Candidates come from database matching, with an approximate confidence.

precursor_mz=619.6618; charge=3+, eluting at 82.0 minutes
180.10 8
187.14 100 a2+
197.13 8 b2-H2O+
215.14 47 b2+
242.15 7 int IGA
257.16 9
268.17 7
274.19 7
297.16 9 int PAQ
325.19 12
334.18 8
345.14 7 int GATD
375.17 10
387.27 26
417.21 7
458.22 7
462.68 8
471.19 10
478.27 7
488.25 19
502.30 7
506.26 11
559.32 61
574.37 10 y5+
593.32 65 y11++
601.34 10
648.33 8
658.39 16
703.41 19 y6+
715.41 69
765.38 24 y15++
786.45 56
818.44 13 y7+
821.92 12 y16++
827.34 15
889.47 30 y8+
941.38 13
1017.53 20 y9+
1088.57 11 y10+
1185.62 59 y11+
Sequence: TLIGATDPAQADEGTIRK [99%]
Elemental formula: C78H133N23O29
Calculated mass: 1855.9640 Da
Mass error: -0.2 ppm
Matched intensity: 52%
Cleavages seen: 9 of 17
Protein match: Nucleoside diphosphate kinase (ndk, Q8KAZ6)
Taxon: Chlorobaculum tepidum
Residues the ladder does not order: T1-L2, G4-D7, G14-K18
Probably mixed in: LM[Oxidation]AHDENNEAGVGDLVR/3 at m/z 619.29, with 274.19 y2+ | 387.27 y3+ | 502.30 y4+ | 559.32 y5+ | 658.39 y6+ | 715.41 y7+ | 786.45 y8+ | 827.34 b7+ | 941.38 b8+

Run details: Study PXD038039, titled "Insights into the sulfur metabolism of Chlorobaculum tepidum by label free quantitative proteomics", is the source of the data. Organism of origin: Chlorobaculum tepidum TLS. Experimental condition: material: whole cell lysate; time: 20 hours post incubation. Protease: trypsin. The technique used to fragment the peptides was HCD.